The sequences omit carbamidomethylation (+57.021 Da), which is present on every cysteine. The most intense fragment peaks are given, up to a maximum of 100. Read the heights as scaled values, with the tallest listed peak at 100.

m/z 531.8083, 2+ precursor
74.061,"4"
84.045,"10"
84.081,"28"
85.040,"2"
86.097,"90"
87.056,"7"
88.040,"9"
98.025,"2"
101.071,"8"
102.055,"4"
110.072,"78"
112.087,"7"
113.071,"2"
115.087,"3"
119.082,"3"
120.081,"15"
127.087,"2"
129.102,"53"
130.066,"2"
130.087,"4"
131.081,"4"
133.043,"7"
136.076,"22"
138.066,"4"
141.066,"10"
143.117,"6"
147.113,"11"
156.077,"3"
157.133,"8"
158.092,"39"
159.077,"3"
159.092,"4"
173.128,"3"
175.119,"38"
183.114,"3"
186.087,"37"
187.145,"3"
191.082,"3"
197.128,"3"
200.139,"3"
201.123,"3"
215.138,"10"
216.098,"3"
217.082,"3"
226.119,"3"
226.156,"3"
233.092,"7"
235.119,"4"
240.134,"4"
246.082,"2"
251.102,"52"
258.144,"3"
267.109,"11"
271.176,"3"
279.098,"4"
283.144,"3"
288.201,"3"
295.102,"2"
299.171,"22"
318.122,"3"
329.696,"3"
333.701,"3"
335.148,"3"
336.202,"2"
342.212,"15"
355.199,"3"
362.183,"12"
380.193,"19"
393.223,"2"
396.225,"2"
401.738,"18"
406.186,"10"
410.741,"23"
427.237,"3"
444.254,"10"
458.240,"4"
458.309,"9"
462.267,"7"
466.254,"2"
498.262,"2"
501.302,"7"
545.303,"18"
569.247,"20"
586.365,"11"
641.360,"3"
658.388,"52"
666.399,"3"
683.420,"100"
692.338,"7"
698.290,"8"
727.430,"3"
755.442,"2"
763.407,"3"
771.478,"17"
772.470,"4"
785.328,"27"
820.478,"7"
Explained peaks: 175.119 [y1], 288.201 [y2], 458.309 [y4], 586.365 [y5], 683.420 [y6], 342.212 [y6 2+], 820.478 [y7], 410.741 [y7 2+], 380.193 [b3], 158.092 [y1-NH3], 271.176 [y2-NH3], 666.399 [y6-NH3], 333.701 [y6-NH3 2+], 466.254 [y8-H2O 2+], 362.183 [b3-H2O], 215.138 [a2], 186.087 [int(QG)], 226.119 [int(PQ)], 235.119 [int(HP)], 267.109 [int(EH)], 299.171 [int(QGL)], 396.225 [int(PQGL)], 84.045 [immonium E-H2O], 86.097 [immonium L/I], 101.071 [immonium Q], 102.055 [immonium E], 110.072 [immonium H], 112.087 [immonium R-NH3]
Suggested sequence: LEHPQGLLR, 99%
Mods: none | Chemical formula: C47H79N15O13 | Precursor mass error: +3.6 ppm | Matched intensity: 50% | Bond coverage: 6 of 8 | Protein's organism: Dreissena polymorpha | Order taken from the database: L1-E2, G6-L7
Apparently also in the isolation window: DYSEYACR (2+, m/z 532.21): 279.098 [b2], 335.148 [y2], 406.186 [y3], 569.247 [y4], 698.290 [y5], 785.328 [y6]

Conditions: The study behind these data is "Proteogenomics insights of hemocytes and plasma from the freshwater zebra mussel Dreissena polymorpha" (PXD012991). The sample was taken from Dreissena polymorpha. Proteins were cut into peptides with trypsin. Which instrument? Q Exactive.